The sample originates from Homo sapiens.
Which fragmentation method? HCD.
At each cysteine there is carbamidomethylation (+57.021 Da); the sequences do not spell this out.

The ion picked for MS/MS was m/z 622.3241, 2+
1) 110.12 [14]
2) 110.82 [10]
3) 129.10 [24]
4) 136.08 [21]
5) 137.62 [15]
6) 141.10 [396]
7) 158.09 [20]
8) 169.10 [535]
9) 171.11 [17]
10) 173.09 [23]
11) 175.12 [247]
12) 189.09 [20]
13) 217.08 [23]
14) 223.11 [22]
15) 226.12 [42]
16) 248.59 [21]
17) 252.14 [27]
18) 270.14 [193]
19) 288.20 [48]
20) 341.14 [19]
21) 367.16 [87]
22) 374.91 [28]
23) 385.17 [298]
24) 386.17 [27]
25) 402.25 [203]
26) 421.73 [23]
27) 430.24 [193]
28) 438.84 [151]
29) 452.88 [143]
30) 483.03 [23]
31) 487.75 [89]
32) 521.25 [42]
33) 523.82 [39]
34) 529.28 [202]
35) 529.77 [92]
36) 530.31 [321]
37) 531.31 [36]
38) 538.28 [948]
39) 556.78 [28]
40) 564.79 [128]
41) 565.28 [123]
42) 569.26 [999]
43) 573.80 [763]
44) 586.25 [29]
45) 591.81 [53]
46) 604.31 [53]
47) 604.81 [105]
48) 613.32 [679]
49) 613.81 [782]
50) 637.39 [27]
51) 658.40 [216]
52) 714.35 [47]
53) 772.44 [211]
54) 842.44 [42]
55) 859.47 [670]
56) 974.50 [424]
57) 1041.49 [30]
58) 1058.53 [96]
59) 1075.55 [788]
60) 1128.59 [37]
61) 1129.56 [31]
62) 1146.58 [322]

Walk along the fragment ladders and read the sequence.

The uncharged mass of the precursor at m/z 622.3241 (2+) is 1242.634 Da.

Reading from the C-terminal end, the y series starts at water plus a proton (19.018):
y1 175.12: +156.10 = R
y2 288.20: +113.08 = L/I
y3 402.25: +114.05 = N
y4 530.31: +128.06 = Q
y5 658.40: +128.09 = K
y6 772.44: +114.04 = N
y7 859.47: +87.03 = S
y8 974.50: +115.03 = D
y9 1075.55: +101.05 = T
y10 1146.58: +71.03 = A
MH+ - last y ion: 97.06 = P

b series, read from the N-terminus, starting from a proton (1.007):
b2 169.10: +168.09 = a mass that would fit A + P
b3 270.14: +101.04 = T
b4 385.17: +115.03 = D
b6 586.25: +201.08 = a mass that would fit N + S
b7 714.35: +128.10 = K

This spectrum was matched to PATDSNKQNLR, which has a computed mass of 1242.632 Da. Note that the steps do not separate L from I.

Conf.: confident
Ions assigned: 141.10 (a2), 158.09 (y1-17), 169.10 (b2), 173.09 (AT internal), 175.12 (y1), 189.09 (TD-28 internal), 217.08 (TD internal), 252.14 (b3-18), 270.14 (b3), 288.20 (y2), 367.16 (b4-18), 385.17 (b4), 402.25 (y3), 421.73 (y7-17^2+), 430.24 (y7^2+), 487.75 (y8^2+), 529.28 (y9-18^2+), 529.77 (y9-17^2+), 530.31 (y4), 538.28 (y9^2+), 564.79 (y10-18^2+), 565.28 (y10-17^2+), 573.80 (y10^2+), 586.25 (b6), 613.32 (p-18^2+), 613.81 (p-17^2+), 658.40 (y5), 714.35 (b7), 772.44 (y6), 842.44 (y7-17), 859.47 (y7), 974.50 (y8), 1058.53 (y9-17), 1075.55 (y9), 1129.56 (y10-17), 1146.58 (y10)